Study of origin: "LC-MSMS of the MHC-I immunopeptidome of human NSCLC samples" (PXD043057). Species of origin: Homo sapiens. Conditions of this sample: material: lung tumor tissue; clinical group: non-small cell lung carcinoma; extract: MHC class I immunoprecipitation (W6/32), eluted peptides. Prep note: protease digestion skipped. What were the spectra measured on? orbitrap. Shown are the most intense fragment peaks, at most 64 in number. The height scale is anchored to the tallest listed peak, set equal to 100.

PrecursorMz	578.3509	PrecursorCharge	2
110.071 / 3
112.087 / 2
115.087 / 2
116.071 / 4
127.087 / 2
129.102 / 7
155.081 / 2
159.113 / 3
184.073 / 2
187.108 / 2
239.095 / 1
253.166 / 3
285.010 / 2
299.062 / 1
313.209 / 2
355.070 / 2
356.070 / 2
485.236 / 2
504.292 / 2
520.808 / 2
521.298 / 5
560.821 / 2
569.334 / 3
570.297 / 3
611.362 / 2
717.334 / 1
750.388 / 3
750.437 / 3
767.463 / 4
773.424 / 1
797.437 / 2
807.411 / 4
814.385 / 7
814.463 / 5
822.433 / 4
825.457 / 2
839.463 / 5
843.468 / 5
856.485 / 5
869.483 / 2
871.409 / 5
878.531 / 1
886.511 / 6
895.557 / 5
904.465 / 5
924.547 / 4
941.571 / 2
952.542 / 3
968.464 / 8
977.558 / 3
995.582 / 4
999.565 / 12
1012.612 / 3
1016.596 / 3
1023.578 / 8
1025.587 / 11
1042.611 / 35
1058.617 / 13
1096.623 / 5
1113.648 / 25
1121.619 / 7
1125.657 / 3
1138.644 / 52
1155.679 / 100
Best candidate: IRNQVRKEL
Probability: 99%
Lower-ranked matches: none
Modified residues: none
Elemental formula: C49H90N18O14
Theoretical neutral mass: 1154.6884 Da
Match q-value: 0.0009
Protein's organism: Homo sapiens
Precursor neutral mass: 1154.687 Da
Residues whose order the peaks leave open: N3-V5, E8-L9
What each peak is: y8 at 1042.611, y8-NH3 at 1025.587, y7 at 886.511, b7 at 895.557, b6 at 767.463, b2-NH3 at 253.166, b6-NH3 at 750.437, b8-NH3++ at 504.292, Imm-R-NH3 at 112.087, y7-NH3 at 869.483, b5 at 611.362, b7-NH3 at 878.531